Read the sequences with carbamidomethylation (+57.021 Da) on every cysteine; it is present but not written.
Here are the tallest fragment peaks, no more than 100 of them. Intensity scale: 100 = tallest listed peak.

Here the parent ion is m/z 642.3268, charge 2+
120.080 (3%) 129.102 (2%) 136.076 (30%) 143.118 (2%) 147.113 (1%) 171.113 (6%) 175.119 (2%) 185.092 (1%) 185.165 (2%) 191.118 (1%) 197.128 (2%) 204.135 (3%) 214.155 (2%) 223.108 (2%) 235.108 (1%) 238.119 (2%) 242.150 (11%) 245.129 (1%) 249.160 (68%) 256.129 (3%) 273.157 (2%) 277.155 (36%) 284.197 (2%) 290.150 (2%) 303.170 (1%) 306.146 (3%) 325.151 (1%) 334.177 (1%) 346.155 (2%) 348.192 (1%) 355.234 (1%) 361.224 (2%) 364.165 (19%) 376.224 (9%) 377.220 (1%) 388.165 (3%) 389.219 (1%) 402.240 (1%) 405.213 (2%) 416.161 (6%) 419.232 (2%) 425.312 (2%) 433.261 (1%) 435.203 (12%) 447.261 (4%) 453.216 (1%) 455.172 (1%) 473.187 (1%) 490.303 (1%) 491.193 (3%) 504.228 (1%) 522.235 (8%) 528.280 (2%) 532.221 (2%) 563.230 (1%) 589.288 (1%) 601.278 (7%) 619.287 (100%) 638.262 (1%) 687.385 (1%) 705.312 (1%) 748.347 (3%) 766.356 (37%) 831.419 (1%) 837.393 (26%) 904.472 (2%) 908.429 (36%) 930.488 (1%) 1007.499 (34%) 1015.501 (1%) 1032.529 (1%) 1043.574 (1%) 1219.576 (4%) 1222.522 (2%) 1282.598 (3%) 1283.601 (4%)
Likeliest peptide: YIVAAFPSACGK
Reliability: almost certain, 99%
Modifications: only the fixed ones
Molecular formula: C59H90N14O16S
Error: +0.8 ppm
Bonds covered: 10 of 11
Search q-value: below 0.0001
Measured neutral mass: 1282.639 Da
Peak labels:
ion	m/z
y1	147.113
y2	204.135
y3	364.165
y4	435.203
y5	522.235
y6	619.287
y7	766.356
y8	837.393
y9	908.429
y10	1007.499
b2	277.155
b3	376.224
b4	447.261
y1-H2O	129.102
y3-H2O	346.155
y5-H2O	504.228
y6-H2O	601.278
y7-H2O	748.347
a2	249.160
int VA-CO	143.118
int VA	171.113
int PS	185.092
int PSA-H2O	238.119
int FP	245.129
int PSA	256.129
int IVA	284.197
int AAF	290.150
int VAAF	389.219
int PSAC	416.161
F immonium	120.080
Y immonium	136.076
Further peaks fit a co-eluting peptide: QIIVEIVNDNK, charge 2, m/z 642.86; its peaks: b2 242.150, b3 355.234, y7 831.419, y8 930.488, y9 1043.574

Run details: Experimental condition: organism: Cuerna striata; material: spermatostyles (pooled from several males); extract: SDS-PAGE gel slice, in-gel tryptic digest; fraction: gel slice 2. Enzymatic digestion was performed using trypsin. The measurements were made on Orbitrap Fusion Lumos.